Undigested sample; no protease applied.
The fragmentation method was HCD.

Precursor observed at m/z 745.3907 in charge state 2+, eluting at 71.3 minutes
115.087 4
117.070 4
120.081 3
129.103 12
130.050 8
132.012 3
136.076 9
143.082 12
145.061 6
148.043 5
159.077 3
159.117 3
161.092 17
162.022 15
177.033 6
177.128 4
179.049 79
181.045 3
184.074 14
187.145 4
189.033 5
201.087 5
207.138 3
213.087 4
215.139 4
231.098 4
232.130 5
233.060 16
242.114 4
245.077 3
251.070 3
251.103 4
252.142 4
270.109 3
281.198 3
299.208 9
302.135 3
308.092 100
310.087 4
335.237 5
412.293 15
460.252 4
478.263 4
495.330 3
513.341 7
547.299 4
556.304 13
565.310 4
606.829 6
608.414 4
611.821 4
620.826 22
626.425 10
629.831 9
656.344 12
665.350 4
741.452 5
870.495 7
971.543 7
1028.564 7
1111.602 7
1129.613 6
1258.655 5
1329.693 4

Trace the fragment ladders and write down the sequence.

At charge 2+, a precursor m/z of 745.3907 gives a neutral mass of 1488.767 Da.

Stepping through the b ions from the N-terminus, beginning from a proton (1.007):
b ion 299.208: +298.201 = an unread stretch
b ion 412.293: +113.085 = L/I
b ion 513.341: +101.048 = T
b ion 626.425: +113.084 = L/I
b ion 741.452: +115.027 = D
b ion 870.495: +129.043 = E
b ion 971.543: +101.048 = T
b ion 1028.564: +57.021 = G
b ion 1129.613: +101.049 = T
b ion 1258.655: +129.042 = E
b ion 1329.693: +71.038 = A
Step from the last b ion to MH+ less water: 142.07 = perhaps A + A

These singly charged ions give only part of the sequence: [298.201]LTLDETGTEA[142.07]. L stands for leucine or isoleucine, which have the same mass.

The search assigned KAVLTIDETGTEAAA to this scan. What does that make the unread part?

The gap of 298.201 is KAV, calculated 298.200.
The gap of 142.07 is AA, calculated 142.074.
Its calculated mass is 1488.767 Da, and the precursor gives 1488.767.

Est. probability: 99%
Assigned peaks: [(161.09, "y2"), (232.13, "y3"), (299.21, "b3"), (412.29, "b4"), (513.34, "b5"), (626.43, "b6"), (741.45, "b7"), (870.50, "b8"), (971.54, "b9"), (1028.56, "b10"), (1129.61, "b11"), (565.31, "b11^2"), (1258.66, "b12"), (629.83, "b12^2"), (1329.69, "b13"), (665.35, "b13^2"), (143.08, "y2-H2O"), (281.20, "b3-H2O"), (495.33, "b5-H2O"), (608.41, "b6-H2O"), (1111.60, "b11-H2O"), (556.30, "b11-H2O^2"), (620.83, "b12-H2O^2"), (656.34, "b13-H2O^2"), (302.14, "int(TEA)")]